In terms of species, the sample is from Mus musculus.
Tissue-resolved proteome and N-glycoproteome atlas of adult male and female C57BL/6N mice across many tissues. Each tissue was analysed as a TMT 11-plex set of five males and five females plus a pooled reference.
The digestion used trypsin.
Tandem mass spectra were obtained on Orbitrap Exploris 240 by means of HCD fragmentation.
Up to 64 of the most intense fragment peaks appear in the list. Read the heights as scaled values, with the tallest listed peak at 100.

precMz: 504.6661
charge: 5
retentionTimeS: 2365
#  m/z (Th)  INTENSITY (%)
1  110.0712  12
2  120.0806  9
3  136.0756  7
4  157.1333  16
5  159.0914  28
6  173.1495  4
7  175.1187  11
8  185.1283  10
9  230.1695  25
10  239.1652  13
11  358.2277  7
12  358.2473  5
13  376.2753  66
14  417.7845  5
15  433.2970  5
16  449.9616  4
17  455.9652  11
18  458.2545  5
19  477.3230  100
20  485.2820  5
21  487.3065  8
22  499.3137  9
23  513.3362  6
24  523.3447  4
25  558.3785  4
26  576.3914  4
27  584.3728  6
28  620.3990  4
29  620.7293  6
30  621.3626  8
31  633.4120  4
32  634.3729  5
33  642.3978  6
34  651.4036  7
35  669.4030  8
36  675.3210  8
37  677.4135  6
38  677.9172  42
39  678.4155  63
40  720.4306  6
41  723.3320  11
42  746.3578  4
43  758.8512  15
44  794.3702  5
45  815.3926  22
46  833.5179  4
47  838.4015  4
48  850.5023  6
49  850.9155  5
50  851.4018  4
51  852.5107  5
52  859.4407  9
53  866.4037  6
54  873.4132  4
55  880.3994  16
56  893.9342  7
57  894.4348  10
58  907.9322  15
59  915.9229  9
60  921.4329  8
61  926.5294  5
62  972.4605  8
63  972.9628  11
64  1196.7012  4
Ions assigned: immonium Y 136.08, a2 157.13, immonium W 159.09, b2 185.13, tag ion 230.17, y2²⁺ 239.17, y1 376.28, y2 477.32, b5 485.28, y3-H2O 558.38, y3 576.39, y4 633.41, b15²⁺ 815.39, b16²⁺ 850.92, b8 859.44, b18²⁺ 972.46, b18²⁺+i 972.96
Rank 1: IASGRPYNPSMSRPDAWGVTK(+229.16) (confidence 0.90)
Mods: a TMT 6/10/11-plex tag on K21
Formula: C108[13C]4H176N31[15N]O32S
Mass error: -0.5 ppm
Matched intensity: 45%
Backbone bonds with an ion: 9 of 20
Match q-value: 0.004
Protein's organism: Mus musculus
Measured neutral mass: 2518.294 Da
Residues whose order the peaks leave open: I1-A2, S3-R5, P6-N8, P9-D15